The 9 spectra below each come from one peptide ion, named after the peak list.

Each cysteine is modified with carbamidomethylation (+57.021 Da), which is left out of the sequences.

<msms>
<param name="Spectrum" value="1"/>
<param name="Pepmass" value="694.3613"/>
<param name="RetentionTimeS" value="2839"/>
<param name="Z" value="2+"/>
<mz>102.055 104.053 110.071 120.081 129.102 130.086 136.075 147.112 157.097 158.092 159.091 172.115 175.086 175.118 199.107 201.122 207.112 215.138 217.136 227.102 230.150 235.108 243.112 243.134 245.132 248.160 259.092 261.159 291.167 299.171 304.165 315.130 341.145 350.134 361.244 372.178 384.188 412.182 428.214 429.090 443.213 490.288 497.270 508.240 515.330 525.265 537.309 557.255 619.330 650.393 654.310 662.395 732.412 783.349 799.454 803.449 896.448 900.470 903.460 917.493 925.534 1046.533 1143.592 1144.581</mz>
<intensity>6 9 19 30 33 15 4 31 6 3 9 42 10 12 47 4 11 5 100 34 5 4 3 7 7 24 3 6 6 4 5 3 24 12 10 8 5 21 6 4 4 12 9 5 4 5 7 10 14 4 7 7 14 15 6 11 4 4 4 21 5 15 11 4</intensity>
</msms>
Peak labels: 102.055 is immonium E, 104.053 is immonium M, 129.102 is y1-H2O, 130.086 is y1-NH3, 147.112 is y1, 217.136 is a2, 230.150 is y2-H2O, 245.132 is b2, 248.160 is y2, 299.171 is internal-NAL, 315.130 is internal-ENA, 341.145 is internal-PEN, 361.244 is y3, 372.178 is internal-LEE, 412.182 is internal-PENA, 428.214 is internal-ENAL, 443.213 is internal-ALEE, 490.288 is y4, 525.265 is internal-PENAL, 619.330 is y5, 654.310 is internal-PENALE, 732.412 is y6, 803.449 is y7, 900.470 is y8-NH3, 917.493 is y8, 1046.533 is y9, 1143.592 is y10
Possible identities:
1) MIPENALEEITK, 0.99
Mods: none; Explained intensity: 53%; Bond coverage: 10 of 11; Neutral mass: 1386.708 Da

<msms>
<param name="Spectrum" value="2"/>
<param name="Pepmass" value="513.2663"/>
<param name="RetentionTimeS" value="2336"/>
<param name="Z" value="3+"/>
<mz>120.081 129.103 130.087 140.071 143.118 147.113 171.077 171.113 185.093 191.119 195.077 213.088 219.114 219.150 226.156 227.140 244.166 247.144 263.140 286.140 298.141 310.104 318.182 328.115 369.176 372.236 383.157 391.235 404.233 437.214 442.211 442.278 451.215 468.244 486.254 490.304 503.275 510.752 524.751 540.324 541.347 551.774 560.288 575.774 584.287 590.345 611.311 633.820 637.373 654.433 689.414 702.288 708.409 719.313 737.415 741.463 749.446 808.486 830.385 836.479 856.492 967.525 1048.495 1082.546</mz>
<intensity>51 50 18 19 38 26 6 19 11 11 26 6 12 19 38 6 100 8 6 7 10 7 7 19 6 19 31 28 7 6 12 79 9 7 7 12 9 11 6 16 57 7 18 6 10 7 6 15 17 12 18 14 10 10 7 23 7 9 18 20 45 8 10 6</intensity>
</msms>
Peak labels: 120.081 is immonium F, 129.103 is y1-H2O, 130.087 is y1-NH3, 147.113 is y1, 185.093 is a2, 195.077 is b2-H2O, 213.088 is b2, 226.156 is y2-H2O, 227.140 is y2-NH3, 244.166 is y2, 310.104 is b3-H2O, 318.182 is internal-AFV, 328.115 is b3, 372.236 is internal-SRK, 391.235 is y3, 404.233 is y10+++, 442.211 is b8-H2O++, 451.215 is b8++, 490.304 is y4, 503.275 is internal-MSRK, 524.751 is b9++, 540.324 is y9++, 637.373 is y5, 702.288 is b6, 708.409 is y6, 830.385 is b7, 1048.495 is b9
Possible identities:
1) (pyro)-QTDMSRKAFVFPK, 0.99
Mods: cyclisation to pyroglutamate on the N-terminus; Explained intensity: 48%; Bond coverage: 10 of 12; Neutral mass: 1536.777 Da

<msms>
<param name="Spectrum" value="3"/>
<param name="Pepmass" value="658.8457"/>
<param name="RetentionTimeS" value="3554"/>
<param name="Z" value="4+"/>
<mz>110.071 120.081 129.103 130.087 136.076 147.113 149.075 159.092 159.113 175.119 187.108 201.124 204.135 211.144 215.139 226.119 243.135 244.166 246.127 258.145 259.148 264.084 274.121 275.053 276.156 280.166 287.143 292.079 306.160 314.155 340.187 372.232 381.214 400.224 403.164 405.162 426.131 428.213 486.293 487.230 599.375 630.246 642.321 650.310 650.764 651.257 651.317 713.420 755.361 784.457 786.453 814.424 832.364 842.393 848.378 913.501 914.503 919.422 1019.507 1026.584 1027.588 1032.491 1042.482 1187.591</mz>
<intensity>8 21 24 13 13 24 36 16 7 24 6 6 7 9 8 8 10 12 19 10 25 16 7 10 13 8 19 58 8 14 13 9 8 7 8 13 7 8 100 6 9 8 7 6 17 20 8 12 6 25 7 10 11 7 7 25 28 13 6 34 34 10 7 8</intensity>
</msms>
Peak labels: 120.081 is immonium F, 129.103 is y1-H2O, 130.087 is y1-NH3, 147.113 is y1, 258.145 is y2-H2O, 276.156 is y2, 340.187 is internal-PLE, 381.214 is b3-H2O, 403.164 is internal-CLE, 405.162 is internal-MCL, 428.213 is internal-LEAN, 486.293 is y4, 599.375 is y5, 713.420 is y6, 784.457 is y7, 913.501 is y8, 914.503 is y8 13C, 1026.584 is y9, 1027.588 is y9 13C
Possible identities:
1) (ac)-EKVSVIQDFVKMCLEANIPLEK, 0.90
Mods: acetylation on the N-terminus; Explained intensity: 44%; Bond coverage: 8 of 21; Neutral mass: 2631.354 Da

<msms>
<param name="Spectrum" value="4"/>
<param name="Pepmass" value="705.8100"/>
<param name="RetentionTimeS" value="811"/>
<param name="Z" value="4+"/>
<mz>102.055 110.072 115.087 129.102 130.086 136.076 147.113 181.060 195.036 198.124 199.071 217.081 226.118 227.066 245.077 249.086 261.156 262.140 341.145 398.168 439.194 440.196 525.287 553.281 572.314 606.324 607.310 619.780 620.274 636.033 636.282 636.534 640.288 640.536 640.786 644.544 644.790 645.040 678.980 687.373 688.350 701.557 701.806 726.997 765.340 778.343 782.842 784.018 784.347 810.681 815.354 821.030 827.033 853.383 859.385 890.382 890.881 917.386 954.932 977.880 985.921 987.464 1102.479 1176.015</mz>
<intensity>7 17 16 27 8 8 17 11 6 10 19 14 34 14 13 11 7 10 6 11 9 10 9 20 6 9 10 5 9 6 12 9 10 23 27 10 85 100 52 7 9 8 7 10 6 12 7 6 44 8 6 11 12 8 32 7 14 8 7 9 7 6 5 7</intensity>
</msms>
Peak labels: 102.055 is a1, 110.072 is immonium H, 129.102 is y1-H2O, 130.086 is y1-NH3, 147.113 is y1, 217.081 is a2, 227.066 is b2-H2O, 245.077 is b2, 262.140 is y2, 341.145 is internal-DPQ, 398.168 is internal-DPQG, 607.310 is y5, 620.274 is y10++, 644.790 is y23++++, 645.040 is y23++++ 13C, 701.557 is parent-NH3++++, 701.806 is parent-NH3++++ 13C, 726.997 is y19+++, 765.340 is y20+++, 782.842 is y13++, 784.347 is y21+++, 827.033 is y22+++, 890.881 is y15++, 917.386 is b17++, 954.932 is y16++, 1102.479 is y9, 1176.015 is y21++
Possible identities:
1) EDPQGDAAQKTDTSHHDQDHPTFN(deam)K, 0.95
2) EDPQGDAAQKTDTSHHDQ(deam)DHPTFNK, 0.05
Mods: deamidation on N24; Explained intensity: 51%; Bond coverage: 14 of 24; Neutral mass: 2819.211 Da

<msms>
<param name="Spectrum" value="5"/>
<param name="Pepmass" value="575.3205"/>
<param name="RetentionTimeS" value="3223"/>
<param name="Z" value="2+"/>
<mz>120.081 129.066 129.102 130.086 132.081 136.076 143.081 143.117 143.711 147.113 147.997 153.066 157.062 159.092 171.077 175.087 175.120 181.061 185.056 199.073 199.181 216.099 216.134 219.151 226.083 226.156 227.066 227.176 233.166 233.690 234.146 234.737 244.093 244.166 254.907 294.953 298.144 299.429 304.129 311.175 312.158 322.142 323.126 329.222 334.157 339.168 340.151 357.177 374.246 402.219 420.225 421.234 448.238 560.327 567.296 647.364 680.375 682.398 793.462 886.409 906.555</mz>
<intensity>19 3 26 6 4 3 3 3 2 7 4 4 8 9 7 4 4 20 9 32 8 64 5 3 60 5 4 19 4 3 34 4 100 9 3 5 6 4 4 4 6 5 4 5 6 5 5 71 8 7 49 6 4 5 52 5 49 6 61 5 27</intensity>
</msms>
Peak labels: 120.081 is immonium F, 129.102 is y1-H2O, 130.086 is y1-NH3, 147.113 is y1, 159.092 is immonium W, 199.181 is internal-IL-CO, 216.099 is a2, 216.134 is y2-H2O, 226.083 is b2-H2O, 227.066 is b2-NH3, 227.176 is internal-IL, 234.146 is y2, 244.093 is b2, 334.157 is internal-FW, 339.168 is b3-H2O, 340.151 is b3-NH3, 357.177 is b3, 374.246 is internal-LIF, 402.219 is y3-H2O, 420.225 is y3, 560.327 is internal-LIFW, 567.296 is y4, 680.375 is y5, 793.462 is y6, 906.555 is y7
Possible identities:
1) NEILIFWSK, 0.99
Mods: none; Explained intensity: 77%; Bond coverage: 7 of 8; Neutral mass: 1148.626 Da

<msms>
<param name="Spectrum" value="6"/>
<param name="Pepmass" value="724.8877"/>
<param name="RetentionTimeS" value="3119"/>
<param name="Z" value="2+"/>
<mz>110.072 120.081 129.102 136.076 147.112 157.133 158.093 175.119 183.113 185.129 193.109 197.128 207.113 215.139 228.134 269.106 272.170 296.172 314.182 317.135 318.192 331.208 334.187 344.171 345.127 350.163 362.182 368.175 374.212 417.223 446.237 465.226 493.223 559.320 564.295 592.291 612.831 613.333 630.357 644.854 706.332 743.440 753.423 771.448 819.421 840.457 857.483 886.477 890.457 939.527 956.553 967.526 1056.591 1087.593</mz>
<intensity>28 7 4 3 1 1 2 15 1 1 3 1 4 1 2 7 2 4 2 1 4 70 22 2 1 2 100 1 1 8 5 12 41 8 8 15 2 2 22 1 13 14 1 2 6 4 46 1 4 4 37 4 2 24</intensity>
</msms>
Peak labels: 110.072 is immonium H, 157.133 is internal-LA-CO, 158.093 is y1-NH3, 175.119 is y1, 185.129 is internal-LA, 197.128 is a2, 207.113 is b2-H2O, 228.134 is internal-NL, 269.106 is internal-HM, 314.182 is y3-NH3, 331.208 is y3, 334.187 is a3, 344.171 is b3-H2O, 362.182 is b3, 368.175 is internal-HMV, 446.237 is y4, 465.226 is a4, 493.223 is b4, 559.320 is y5, 564.295 is a5, 592.291 is b5, 612.831 is y11++, 613.333 is y6-NH3, 630.357 is y6, 706.332 is b6, 743.440 is y7, 819.421 is b7, 840.457 is y8-NH3, 857.483 is y8, 890.457 is b8, 939.527 is y9-NH3, 956.553 is y9, 1087.593 is y10
Possible identities:
1) (pyro)-QLHMVNLALDGVR, 0.99
Mods: cyclisation to pyroglutamate on the N-terminus; Explained intensity: 91%; Bond coverage: 10 of 12; Neutral mass: 1447.761 Da

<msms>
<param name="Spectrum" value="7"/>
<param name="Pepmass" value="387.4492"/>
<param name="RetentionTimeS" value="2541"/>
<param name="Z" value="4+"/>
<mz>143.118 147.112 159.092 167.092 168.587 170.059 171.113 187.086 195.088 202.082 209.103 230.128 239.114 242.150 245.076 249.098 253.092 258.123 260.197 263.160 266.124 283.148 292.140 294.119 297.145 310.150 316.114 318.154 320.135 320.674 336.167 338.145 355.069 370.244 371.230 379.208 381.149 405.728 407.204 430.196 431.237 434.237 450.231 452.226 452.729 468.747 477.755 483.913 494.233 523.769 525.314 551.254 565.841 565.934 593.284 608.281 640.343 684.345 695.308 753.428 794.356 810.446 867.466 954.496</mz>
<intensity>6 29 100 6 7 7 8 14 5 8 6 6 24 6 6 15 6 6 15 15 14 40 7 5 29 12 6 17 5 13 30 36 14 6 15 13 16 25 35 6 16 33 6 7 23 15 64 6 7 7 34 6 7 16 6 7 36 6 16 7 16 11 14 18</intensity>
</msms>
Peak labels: 147.112 is y1, 159.092 is immonium W, 168.587 is b3++, 171.113 is a2, 202.082 is internal-SGG, 209.103 is internal-HA, 230.128 is internal-AW-CO, 239.114 is internal-TH, 242.150 is internal-QL, 253.092 is internal-DH, 258.123 is internal-AW, 260.197 is y2, 263.160 is y4++, 266.124 is internal-HQ, 292.140 is internal-THA-H2O, 297.145 is b5++, 310.150 is internal-THA, 318.154 is b3-H2O, 320.674 is y5++, 336.167 is b3, 370.244 is y3-H2O, 371.230 is y3-NH3, 379.208 is a4, 381.149 is internal-DHQ, 405.728 is y7++, 407.204 is b4, 434.237 is y8++, 450.231 is y12+++, 468.747 is y9-H2O++, 477.755 is y9++, 483.913 is y13+++, 494.233 is internal-LDHQ, 525.314 is y4, 593.284 is b5, 640.343 is y5, 753.428 is y6, 794.356 is b8, 810.446 is y7, 867.466 is y8, 954.496 is y9
Possible identities:
1) PTHAWSGGLDHQLK, 0.99
Mods: none; Explained intensity: 72%; Bond coverage: 12 of 13; Neutral mass: 1545.768 Da

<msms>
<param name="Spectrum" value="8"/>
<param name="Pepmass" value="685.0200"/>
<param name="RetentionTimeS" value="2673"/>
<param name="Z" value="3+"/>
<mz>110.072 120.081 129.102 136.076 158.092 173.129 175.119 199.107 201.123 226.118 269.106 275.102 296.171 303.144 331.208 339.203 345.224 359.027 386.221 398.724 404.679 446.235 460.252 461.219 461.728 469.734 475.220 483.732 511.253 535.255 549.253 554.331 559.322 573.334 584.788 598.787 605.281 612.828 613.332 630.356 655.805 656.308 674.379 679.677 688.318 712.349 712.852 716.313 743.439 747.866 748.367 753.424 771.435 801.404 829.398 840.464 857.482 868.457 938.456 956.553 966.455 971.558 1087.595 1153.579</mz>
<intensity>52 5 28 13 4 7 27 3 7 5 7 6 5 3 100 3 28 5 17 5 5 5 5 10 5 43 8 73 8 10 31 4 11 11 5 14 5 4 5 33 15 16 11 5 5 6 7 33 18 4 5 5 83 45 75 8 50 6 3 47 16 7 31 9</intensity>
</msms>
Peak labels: 110.072 is immonium H, 158.092 is y1-NH3, 175.119 is y1, 269.106 is internal-HM, 331.208 is y3, 446.235 is y4, 475.220 is b8-NH3++, 483.732 is b8++, 549.253 is b9++, 559.322 is y5, 598.787 is b10++, 612.828 is y11++, 613.332 is y6-NH3, 630.356 is y6, 655.805 is b11++, 656.308 is b11++ 13C, 688.318 is a6, 712.349 is b12++, 712.852 is b12++ 13C, 716.313 is b6, 743.439 is y7, 747.866 is b13++, 748.367 is b13++ 13C, 801.404 is a7, 829.398 is b7, 840.464 is y8-NH3, 857.482 is y8, 938.456 is a8, 956.553 is y9, 966.455 is b8, 1087.595 is y10
Possible identities:
1) MRENGQLHMVNLALDGVR, 0.99
Mods: none; Explained intensity: 67%; Bond coverage: 11 of 17; Neutral mass: 2052.038 Da

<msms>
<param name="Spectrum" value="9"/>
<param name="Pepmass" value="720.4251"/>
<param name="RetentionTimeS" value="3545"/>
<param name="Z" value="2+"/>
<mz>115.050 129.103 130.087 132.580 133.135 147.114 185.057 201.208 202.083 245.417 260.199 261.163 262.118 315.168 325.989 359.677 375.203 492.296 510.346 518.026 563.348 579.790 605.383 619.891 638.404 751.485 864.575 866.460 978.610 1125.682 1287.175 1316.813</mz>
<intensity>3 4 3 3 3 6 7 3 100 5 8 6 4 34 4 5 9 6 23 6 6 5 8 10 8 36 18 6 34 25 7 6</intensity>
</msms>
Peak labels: 129.103 is y1-H2O, 130.087 is y1-NH3, 147.114 is y1, 185.057 is b2-NH3, 202.083 is b2, 260.199 is y2, 261.163 is internal-LF, 315.168 is b3, 375.203 is internal-NLF, 492.296 is internal-ILQH, 510.346 is y4, 563.348 is y9++, 619.891 is y10++, 638.404 is y5, 751.485 is y6, 864.575 is y7, 978.610 is y8, 1125.682 is y9
Possible identities:
1) SNLFNILQHILK, 0.99
Mods: none; Explained intensity: 83%; Bond coverage: 9 of 11; Neutral mass: 1438.836 Da

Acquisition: Organism of origin: Homo sapiens. Ions fragmented via HCD.